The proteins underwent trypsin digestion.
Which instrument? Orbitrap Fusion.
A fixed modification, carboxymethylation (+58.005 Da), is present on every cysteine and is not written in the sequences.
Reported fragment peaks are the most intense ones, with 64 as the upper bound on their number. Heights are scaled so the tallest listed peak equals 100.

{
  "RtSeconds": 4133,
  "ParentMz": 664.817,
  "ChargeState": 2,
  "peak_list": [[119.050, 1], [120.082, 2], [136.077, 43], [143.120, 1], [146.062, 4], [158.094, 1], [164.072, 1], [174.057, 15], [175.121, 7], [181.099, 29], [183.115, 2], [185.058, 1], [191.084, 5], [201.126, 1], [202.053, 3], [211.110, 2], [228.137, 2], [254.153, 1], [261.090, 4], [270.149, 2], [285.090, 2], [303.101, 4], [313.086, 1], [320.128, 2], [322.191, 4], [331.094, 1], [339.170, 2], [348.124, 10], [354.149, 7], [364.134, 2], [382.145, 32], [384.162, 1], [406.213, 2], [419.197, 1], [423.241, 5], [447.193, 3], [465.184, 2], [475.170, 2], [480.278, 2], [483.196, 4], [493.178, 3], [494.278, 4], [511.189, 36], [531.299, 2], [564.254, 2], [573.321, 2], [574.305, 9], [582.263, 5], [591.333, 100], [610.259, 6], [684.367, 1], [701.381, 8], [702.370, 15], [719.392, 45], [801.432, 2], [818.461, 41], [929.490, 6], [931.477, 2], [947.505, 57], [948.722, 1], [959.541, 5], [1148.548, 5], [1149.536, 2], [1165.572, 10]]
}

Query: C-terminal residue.
That is arginine (R).

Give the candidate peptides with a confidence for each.
YW[Dioxidation]EVQPATFR
Confidence in the match: 90%

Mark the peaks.
175.121 is y1, 322.191 is y2, 423.241 is y3, 494.278 is y4, 591.333 is y5, 719.392 is y6, 818.461 is y7, 947.505 is y8, 1165.572 is y9, 382.145 is b2, 511.189 is b3, 610.259 is b4, 158.094 is y1-17, 406.213 is y3-17, 573.321 is y5-18, 574.305 is y5-17, 701.381 is y6-18, 702.370 is y6-17, 801.432 is y7-17, 929.490 is y8-18, 1148.548 is y9-17, 364.134 is b2-18, 493.178 is b3-18, 354.149 is a2, 483.196 is a3, 582.263 is a4, 228.137 is VQ internal, 270.149 is PAT internal, 320.128 is W[Dioxidation]E-28 internal, 348.124 is W[Dioxidation]E internal, 447.193 is W[Dioxidation]EV internal, 120.082 is immonium F, 136.077 is immonium Y

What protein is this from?
Biglycan (A0A481D0A9), residues 464 to 473 (other genes whose proteins hold it: 5).